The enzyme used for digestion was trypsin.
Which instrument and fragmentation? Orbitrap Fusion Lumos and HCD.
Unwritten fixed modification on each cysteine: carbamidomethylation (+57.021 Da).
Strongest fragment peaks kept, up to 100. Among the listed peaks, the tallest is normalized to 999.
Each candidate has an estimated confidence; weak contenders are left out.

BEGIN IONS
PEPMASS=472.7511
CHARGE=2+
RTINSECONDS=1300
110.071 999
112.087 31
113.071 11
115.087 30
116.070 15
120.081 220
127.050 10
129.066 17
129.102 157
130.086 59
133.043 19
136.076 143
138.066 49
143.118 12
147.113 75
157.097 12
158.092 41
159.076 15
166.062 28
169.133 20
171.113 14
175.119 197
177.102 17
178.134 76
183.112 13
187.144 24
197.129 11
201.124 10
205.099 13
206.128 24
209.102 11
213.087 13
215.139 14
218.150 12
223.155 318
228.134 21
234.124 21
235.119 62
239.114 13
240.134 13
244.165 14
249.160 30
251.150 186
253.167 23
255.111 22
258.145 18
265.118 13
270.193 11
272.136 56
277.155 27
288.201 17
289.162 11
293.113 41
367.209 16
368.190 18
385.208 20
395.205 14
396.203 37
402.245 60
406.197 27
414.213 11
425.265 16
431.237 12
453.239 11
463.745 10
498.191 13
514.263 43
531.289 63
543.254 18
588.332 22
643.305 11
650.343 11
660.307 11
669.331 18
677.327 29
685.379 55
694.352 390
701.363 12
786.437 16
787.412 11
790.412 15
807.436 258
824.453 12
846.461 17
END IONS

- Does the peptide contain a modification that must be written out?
  No.

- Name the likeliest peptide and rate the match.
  {"HLYELNR": "firm, 99%"}

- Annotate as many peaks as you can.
  110.071 is Imm-H | 694.352 is y_5 | 223.155 is a_2 | 807.436 is y_6 | 175.119 is y_1 | 251.150 is b_2 | 136.076 is Imm-Y | 531.289 is y_4 | 402.245 is y_3 | 514.263 is y_4-NH3 | 158.092 is y_1-NH3 | 293.113 is int(YE) | 396.203 is b_3-H2O | 112.087 is Imm-R-NH3 | 249.160 is int(LY-CO) | 677.327 is y_5-NH3 | 406.197 is int(LYE) | 277.155 is int(LY) | 228.134 is int(LN) | 543.254 is b_4 | 790.412 is y_6-NH3 | 265.118 is int(YE-CO) | 289.162 is y_2 | 414.213 is b_3 | 463.745 is parent-H2O 2+

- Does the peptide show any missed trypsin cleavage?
  Count: 0.

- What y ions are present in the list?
  y1, y2, y3, y4, y5 and y6.

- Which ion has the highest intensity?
  That's Imm-H at m/z 110.071, in other words the immonium ion of histidine.

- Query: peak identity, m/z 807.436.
  The annotation at m/z 807.436 is y_6, which stands for the last 6 residues (LYELNR), charge 1+.